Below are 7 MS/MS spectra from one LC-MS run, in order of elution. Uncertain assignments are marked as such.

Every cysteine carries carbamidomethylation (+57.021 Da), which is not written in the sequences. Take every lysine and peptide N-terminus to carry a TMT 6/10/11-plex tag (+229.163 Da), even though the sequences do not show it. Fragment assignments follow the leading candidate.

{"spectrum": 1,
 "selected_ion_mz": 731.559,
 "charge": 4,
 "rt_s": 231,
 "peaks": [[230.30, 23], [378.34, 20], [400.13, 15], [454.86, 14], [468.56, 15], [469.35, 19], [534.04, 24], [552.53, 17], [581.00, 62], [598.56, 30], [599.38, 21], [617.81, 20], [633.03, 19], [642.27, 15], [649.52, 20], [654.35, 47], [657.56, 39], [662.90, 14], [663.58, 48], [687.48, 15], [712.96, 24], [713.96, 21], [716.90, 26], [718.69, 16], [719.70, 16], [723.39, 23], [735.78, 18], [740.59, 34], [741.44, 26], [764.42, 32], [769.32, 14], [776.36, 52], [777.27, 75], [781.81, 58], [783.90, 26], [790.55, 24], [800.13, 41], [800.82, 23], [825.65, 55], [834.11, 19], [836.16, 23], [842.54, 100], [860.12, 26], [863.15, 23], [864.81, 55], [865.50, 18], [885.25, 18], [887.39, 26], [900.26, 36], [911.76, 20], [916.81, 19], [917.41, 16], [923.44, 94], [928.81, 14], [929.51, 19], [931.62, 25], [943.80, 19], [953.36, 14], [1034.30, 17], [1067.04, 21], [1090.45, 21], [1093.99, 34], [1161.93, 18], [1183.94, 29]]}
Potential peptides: not identified

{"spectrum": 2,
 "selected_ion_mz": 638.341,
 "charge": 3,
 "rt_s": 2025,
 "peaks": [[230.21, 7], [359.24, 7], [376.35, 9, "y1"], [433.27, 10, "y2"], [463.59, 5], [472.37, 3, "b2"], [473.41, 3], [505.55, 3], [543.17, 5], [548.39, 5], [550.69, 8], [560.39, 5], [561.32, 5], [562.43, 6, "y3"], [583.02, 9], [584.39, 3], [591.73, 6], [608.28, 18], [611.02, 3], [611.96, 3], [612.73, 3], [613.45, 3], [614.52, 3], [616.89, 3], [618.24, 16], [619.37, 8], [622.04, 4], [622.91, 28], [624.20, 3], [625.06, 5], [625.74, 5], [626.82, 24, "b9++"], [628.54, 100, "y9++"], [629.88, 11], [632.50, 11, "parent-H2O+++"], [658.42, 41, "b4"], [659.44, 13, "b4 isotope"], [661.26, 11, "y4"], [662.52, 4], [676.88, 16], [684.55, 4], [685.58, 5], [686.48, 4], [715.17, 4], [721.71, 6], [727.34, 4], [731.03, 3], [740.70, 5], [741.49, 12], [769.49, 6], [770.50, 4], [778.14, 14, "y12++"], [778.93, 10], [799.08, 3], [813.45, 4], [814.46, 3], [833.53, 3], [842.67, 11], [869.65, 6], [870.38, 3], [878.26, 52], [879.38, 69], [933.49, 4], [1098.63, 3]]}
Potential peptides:
1) EIADGLCLEVEGK with a sodium ion in place of a proton (+21.982 Da); the site is not settled (probable, 90%)

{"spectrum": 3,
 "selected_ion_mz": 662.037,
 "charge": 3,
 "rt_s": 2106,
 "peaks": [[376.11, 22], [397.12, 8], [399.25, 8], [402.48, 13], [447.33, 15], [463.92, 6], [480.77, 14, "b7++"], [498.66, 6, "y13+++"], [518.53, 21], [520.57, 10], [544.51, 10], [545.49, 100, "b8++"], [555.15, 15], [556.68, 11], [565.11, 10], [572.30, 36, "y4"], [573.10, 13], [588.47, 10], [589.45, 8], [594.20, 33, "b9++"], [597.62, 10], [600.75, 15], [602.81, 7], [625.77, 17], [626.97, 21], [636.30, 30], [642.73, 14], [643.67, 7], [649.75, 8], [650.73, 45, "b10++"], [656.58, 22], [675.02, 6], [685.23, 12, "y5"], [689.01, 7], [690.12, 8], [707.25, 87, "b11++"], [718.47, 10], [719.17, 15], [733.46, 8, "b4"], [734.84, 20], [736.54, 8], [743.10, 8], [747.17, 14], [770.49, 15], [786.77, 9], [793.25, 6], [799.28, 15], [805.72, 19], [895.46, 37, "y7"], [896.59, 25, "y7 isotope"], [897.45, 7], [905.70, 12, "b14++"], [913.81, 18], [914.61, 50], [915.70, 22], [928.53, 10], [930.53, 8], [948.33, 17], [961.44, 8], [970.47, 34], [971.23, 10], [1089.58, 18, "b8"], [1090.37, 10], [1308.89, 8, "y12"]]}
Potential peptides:
1) FDR(+28.03)GVGAEPLLPWNR (favoured, 80%)

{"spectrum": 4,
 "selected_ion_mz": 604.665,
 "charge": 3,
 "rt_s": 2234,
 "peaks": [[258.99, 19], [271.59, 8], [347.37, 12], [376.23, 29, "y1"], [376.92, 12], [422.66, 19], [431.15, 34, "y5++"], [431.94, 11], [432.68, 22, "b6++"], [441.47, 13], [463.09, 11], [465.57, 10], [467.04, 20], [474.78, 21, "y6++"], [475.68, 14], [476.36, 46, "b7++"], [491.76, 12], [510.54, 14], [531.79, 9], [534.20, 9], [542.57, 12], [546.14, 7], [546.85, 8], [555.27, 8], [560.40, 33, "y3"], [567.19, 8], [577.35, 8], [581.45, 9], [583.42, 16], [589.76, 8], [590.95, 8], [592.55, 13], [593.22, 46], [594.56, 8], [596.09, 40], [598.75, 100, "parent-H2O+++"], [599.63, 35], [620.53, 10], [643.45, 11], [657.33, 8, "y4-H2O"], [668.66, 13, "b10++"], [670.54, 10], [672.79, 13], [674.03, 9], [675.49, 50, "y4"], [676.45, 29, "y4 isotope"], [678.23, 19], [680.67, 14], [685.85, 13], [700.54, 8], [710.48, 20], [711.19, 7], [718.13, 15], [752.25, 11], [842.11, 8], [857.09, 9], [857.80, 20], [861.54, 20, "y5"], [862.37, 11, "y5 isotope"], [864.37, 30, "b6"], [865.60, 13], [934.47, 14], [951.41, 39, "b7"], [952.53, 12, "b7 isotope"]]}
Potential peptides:
1) M(+15.99)FIGGLSWDT(-18.01)TK (uncertain, 45%)
2) M(+15.99)FIGGLSWDTT(-18.01)K (uncertain, 40%)

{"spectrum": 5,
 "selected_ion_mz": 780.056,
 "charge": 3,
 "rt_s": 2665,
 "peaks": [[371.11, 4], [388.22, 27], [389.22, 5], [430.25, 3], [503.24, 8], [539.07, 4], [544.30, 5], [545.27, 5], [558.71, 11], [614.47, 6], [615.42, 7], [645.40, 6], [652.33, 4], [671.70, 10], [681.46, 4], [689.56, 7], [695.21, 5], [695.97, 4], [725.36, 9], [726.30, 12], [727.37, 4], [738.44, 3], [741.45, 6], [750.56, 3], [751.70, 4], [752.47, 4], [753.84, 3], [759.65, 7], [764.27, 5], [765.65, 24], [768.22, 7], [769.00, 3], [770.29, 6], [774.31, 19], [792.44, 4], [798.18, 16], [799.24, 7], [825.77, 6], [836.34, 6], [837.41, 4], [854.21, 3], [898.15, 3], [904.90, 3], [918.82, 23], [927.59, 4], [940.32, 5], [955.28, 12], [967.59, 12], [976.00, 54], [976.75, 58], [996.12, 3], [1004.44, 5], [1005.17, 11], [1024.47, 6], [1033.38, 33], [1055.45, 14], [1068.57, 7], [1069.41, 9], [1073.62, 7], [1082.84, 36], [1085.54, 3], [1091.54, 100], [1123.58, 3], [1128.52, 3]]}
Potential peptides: unidentified

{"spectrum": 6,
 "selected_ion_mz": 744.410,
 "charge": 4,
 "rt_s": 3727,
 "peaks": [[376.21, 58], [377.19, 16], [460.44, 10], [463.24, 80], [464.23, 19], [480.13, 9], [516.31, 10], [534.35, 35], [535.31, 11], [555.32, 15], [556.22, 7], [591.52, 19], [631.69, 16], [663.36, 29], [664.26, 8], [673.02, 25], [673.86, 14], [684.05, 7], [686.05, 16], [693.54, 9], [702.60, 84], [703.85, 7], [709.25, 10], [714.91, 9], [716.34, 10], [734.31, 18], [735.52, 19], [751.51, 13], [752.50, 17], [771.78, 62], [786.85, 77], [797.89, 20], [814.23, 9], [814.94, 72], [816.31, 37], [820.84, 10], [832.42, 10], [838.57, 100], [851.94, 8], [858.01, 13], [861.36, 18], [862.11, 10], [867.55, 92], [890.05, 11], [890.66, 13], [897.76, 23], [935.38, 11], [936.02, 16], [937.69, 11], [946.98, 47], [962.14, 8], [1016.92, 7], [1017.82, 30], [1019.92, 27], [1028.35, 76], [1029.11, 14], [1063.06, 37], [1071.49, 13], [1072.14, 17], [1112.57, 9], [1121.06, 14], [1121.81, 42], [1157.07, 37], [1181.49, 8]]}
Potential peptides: not identified

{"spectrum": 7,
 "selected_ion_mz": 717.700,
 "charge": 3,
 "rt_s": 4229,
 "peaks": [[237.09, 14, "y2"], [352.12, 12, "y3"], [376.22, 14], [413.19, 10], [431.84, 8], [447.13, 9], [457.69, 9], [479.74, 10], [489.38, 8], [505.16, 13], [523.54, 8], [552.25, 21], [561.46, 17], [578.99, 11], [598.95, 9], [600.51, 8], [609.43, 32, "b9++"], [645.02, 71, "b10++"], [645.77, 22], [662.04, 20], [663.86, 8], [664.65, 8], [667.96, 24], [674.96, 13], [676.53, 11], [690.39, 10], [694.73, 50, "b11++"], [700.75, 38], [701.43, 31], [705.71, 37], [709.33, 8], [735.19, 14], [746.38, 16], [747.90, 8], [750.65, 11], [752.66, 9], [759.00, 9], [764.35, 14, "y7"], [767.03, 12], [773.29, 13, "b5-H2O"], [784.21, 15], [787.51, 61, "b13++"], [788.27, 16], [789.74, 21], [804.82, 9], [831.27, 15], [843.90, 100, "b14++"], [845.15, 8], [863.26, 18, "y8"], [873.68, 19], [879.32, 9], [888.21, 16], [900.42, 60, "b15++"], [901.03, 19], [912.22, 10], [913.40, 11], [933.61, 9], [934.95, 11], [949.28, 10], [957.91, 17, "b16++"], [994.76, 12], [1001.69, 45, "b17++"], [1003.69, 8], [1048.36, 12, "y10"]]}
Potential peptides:
1) YAPTEAQLNAVDALIDSM (probable, 90%)
Chemical formula: C91[13C]4H152N21[15N]O32S

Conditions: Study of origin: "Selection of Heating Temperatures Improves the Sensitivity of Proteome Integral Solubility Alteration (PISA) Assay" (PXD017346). Species sampled: Homo sapiens. The sample: material: cell line lysate. The protease used was trypsin. Note that the data were acquired on Orbitrap Fusion with CID fragmentation. Fragments were measured at unit resolution, so match them within 0.5 m/z.